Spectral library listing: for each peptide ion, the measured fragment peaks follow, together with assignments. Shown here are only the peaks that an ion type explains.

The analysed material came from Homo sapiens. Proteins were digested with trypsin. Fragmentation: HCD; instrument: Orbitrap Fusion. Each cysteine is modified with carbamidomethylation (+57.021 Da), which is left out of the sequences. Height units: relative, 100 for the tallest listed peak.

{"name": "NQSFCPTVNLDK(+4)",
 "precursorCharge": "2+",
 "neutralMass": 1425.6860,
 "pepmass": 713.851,
 "mz": [120.080,133.043,226.083,243.109,266.165,312.130,313.115,330.141,379.249,412.216,459.200,476.265,493.291,525.305,592.358,640.329,647.825,693.405,773.433,790.461,932.488,950.491,1097.555,1184.592],
 "RelativeIntensity": [11,10,29,55,9,19,6,19,7,9,11,6,35,5,9,12,8,10,9,100,7,57,38,63],
 "assignment": ["Imm-F","Imm-C(cam)","b2-NH3","b2","y2","b3-H2O","b3-NH3","b3","y3","internal-PTVN","b4-H2O","y4-NH3","y4","internal-PTVNL","y5","internal-PTVNLD","y11-H2O^2","y6","y7-NH3","y7","y8-H2O","y8","y9","y10"]}
Est. probability: 99%

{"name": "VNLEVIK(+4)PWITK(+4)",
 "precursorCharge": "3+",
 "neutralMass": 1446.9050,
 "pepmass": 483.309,
 "mz": [133.127,151.138,197.092,200.139,201.123,214.118,215.139,228.134,229.117,243.133,252.186,284.138,342.201,357.177,397.223,456.245,496.840,529.341,552.361,561.365,617.905,618.406,630.387,648.402,666.409,674.922,780.520,893.605,992.674,1121.720],
 "RelativeIntensity": [42,12,15,39,12,34,15,26,9,28,29,20,16,25,18,16,13,13,16,12,10,10,11,100,11,11,41,38,25,19],
 "assignment": ["y1-H2O","y1","b2-NH3","internal-NL-CO","internal-EV-CO","b2","internal-IT","internal-NL","internal-EV","internal-LE","y2","internal-PW","internal-LEV","internal-NLE","internal-PWI","b4","y8^2","internal-IK(+4)PW","y9-H2O^2","y9^2","y10^2","y10^2 M+1","y5-H2O","y5","y11-NH3^2","y11^2","y6","y7","y8","y9"]}
Est. probability: 99%

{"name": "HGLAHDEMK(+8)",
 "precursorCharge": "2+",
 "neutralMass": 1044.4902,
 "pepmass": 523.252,
 "mz": [137.116,155.127,195.088,253.092,286.167,290.161,308.171,316.151,379.209,380.672,397.200,415.210,446.190,514.245,516.269,530.237,631.293,667.298,732.341,738.333,760.335,851.417,890.420,891.386,908.438],
 "RelativeIntensity": [33,38,54,8,42,21,27,45,28,100,20,11,12,19,9,21,33,28,12,35,43,27,8,23,97],
 "assignment": ["y1-H2O","y1","b2","internal-HD","y2","b3-H2O","b3","b6^2","b4","b7^2","y3-H2O","y3","b8^2","precursor-H2O^2","b5","y4","b6","y5","a7","y6","b7","y7","y8-H2O","b8","y8"]}
Est. probability: 99%